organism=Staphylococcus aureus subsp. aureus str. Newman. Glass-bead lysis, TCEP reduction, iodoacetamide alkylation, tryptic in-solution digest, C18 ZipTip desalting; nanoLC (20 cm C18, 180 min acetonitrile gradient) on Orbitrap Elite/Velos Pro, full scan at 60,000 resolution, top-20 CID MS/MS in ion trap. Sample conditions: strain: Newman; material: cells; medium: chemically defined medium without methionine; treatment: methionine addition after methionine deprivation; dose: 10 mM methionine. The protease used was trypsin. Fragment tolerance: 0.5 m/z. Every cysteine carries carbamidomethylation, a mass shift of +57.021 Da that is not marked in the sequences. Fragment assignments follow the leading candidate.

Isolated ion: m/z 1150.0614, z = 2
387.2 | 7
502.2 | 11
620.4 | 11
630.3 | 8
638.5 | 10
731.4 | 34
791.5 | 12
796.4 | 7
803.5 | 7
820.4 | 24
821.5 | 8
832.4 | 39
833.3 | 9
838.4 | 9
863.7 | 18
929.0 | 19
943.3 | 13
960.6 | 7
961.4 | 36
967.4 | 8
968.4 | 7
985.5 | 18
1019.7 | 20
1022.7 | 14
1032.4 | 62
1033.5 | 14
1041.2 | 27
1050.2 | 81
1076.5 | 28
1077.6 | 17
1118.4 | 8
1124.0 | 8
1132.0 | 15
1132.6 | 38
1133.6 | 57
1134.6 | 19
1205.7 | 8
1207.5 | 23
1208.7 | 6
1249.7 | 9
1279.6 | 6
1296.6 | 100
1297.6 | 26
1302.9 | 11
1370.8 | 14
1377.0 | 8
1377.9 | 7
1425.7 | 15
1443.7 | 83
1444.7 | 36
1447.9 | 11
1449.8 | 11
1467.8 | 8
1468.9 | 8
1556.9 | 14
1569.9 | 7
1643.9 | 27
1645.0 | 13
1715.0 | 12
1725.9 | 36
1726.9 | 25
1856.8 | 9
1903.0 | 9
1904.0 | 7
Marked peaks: 387.2 is y3; 502.2 is y4; 630.3 is y5; 731.4 is y6; 832.4 is y7; 961.4 is y8; 1032.4 is y9; 1133.6 is y10; 1296.6 is y11; 1443.7 is y12; 1556.9 is y13; 1643.9 is y14; 1715.0 is y15; 1903.0 is y17; 1050.2 is y19++; 1467.8 is b14; 1279.6 is y11-NH3; 1425.7 is y12-H2O; 1041.2 is y19-H2O++; 638.5 is b7-H2O; 838.4 is b9-H2O; 985.5 is b10-H2O; 1249.7 is b12-H2O; 1449.8 is b14-H2O; 833.3 is y7 iso1; 1033.5 is y9 iso1; 1134.6 is y10 iso1; 1297.6 is y11 iso1; 1444.7 is y12 iso1; 1468.9 is b14 iso1; 1645.0 is y14 iso1; 1904.0 is y17 iso1
Peptide: SLPVSTASLFYTAETTQDAMR[Label:13C(6)15N(4)] [firm]
Molecular formula: C93[13C]6H157N21[15N]4O35S
Calculated monoisotopic mass: 2298.1077 Da
Precursor error: +0.2 ppm
Intensity explained: 64%
Bonds covered: 15 of 20
From protein: Luciferase-like monooxygenase (NWMN_0331, A0A0H3K666)
Residues: 241-261
Protein's organism: Staphylococcus aureus
Measured neutral mass: 2298.108 Da